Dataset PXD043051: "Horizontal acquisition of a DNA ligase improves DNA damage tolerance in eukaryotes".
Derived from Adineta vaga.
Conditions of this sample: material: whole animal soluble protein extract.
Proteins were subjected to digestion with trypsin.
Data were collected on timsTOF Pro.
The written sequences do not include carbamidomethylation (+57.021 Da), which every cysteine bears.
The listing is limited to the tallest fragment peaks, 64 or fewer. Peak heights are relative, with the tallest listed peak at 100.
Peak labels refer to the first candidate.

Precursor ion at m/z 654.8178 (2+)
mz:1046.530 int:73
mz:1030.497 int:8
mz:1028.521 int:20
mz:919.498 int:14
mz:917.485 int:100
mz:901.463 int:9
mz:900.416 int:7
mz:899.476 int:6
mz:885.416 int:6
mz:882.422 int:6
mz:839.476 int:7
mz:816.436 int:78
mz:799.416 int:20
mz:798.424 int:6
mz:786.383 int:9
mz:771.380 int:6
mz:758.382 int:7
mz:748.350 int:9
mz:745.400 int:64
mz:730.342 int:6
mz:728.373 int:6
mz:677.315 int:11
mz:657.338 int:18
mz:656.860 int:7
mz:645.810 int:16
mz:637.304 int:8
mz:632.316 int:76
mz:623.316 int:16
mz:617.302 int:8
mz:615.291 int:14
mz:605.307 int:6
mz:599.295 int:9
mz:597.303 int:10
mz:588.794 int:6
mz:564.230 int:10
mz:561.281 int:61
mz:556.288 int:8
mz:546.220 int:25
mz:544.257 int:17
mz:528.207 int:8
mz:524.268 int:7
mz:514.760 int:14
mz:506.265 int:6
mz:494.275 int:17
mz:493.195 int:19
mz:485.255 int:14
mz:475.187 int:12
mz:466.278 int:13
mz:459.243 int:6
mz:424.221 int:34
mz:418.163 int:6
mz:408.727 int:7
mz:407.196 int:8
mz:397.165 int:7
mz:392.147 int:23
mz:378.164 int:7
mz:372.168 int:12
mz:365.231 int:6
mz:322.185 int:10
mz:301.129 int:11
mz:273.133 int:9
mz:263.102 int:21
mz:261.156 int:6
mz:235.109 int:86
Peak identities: 235.109 (a2), 261.156 (y2), 263.102 (b2), 273.133 (HY-CO internal), 301.129 (HY internal), 322.185 (LAH internal), 372.168 (AHY internal), 378.164 (FET internal), 392.147 (b3), 407.196 (y3-NH3), 408.727 (y7++), 424.221 (y3), 459.243 (y8++), 475.187 (b4-H2O), 485.255 (LAHY internal), 493.195 (b4), 514.760 (y9-H2O++), 544.257 (y4-NH3), 546.220 (b5-H2O), 561.281 (y4), 564.230 (b5), 588.794 (y10-NH3++), 597.303 (y10++), 615.291 (y5-NH3), 632.316 (y5), 645.810 (prec-H2O++), 677.315 (b6), 728.373 (y6-NH3), 730.342 (b7-H2O), 745.400 (y6), 748.350 (b7), 799.416 (y7-NH3), 816.436 (y7), 885.416 (b8), 899.476 (y8-H2O), 917.485 (y8), 1028.521 (y9-H2O), 1046.530 (y9)
Top candidate: DFETALAHYNK - 99%
Error: +4.9 ppm
Share of listed intensity explained: 80%
Backbone bonds with an ion: 9 of 10
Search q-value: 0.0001
Residues whose order the peaks leave open: N10-K11